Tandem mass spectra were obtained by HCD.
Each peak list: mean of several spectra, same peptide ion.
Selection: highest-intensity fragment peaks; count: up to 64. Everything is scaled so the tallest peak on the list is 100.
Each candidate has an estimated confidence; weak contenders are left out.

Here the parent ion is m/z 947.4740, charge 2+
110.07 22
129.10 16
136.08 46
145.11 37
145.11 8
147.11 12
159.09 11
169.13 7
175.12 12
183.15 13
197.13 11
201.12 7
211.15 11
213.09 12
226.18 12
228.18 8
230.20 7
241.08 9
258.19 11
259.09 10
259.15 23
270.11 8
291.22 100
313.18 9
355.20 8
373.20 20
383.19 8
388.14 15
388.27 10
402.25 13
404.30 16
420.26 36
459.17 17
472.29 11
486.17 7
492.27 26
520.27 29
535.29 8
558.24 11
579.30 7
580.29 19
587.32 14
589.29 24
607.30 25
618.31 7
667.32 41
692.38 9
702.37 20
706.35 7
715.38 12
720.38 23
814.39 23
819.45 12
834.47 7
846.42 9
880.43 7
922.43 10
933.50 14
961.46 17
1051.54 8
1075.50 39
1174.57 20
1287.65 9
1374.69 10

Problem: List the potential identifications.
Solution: [iTRAQ4plex]-NNFSLVNFFSC[Carbamidomethyl]EK[iTRAQ4plex] (almost certain, 99%)

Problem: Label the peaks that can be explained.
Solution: 291.22: y1+, 667.32: y4+, 1075.50: y7+, 145.11: cleaved tag, 420.26: y2+, 520.27: b3+, 492.27: a3+, 607.30: b4+, 589.29: b4-H2O+, 720.38: b5+, 814.39: y5+, 259.15: b1+, 1174.57: y8+, 702.37: b5-H2O+, 373.20: b2+, 580.29: y3+, 961.46: y6+, 933.50: b7+, 402.25: y2-H2O+, 819.45: b6+, 1374.69: y10+, 1287.65: y9+, 692.38: a5+, 579.30: a4+, 201.12: int(SL)

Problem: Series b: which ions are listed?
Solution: b1, b2, b3, b4, b5, b6 and b7.

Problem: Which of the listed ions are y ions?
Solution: y1, y2, y3, y4, y5, y6, y7, y8, y9 and y10.